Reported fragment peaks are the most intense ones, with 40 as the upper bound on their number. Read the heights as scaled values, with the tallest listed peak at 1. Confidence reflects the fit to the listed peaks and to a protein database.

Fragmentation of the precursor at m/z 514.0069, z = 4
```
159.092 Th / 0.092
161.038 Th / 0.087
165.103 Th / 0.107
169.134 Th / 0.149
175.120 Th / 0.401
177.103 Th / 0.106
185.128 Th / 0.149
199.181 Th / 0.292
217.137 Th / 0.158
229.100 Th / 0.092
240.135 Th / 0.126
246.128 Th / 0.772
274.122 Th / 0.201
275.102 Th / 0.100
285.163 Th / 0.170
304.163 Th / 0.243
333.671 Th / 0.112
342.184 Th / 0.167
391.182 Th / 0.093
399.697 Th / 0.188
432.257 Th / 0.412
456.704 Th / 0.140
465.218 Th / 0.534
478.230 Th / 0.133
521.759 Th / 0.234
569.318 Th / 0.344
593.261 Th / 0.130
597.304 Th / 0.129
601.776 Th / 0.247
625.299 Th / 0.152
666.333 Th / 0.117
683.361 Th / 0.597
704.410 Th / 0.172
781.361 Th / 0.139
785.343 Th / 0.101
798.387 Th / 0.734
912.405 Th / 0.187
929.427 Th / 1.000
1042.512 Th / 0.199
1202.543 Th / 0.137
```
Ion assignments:
ion	m/z
y1	175.120
y2	304.163
y3	432.257
y4	569.318
y4^2	285.163
y5	683.361
y5^2	342.184
y6	798.387
y6^2	399.697
y7	929.427
y7^2	465.218
y8	1042.512
y8^2	521.759
y9	1202.543
y9^2	601.776
y5-NH3	666.333
y5-NH3^2	333.671
y6-NH3	781.361
y6-NH3^2	391.182
y7-NH3	912.405
y7-NH3^2	456.704
y9-NH3^2	593.261
b3-H2O^2	169.134
a2	199.181
int C[Carbamidomethyl]I-CO	246.128
int C[Carbamidomethyl]I	274.122
int KEYG	478.230
First choice: LLKEYGFC[Carbamidomethyl]IMDNHKER (99%)
Elemental formula: C90H141N25O26S2
Explained intensity: 84%
Backbone bonds with an ion: 9 of 15
From protein: DNA topoisomerase 1 (TOP1, P11387)
Location: 334-349
Species: Homo sapiens
Precursor neutral mass: 2051.998 Da
Order not shown by the fragments: L1-F7

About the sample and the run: Source species: Homo sapiens. Experimental condition: material: cultured colon cancer cells; method: Q Exactive LC-MS/MS. Cleaved with trypsin. Fragmentation mode: HCD.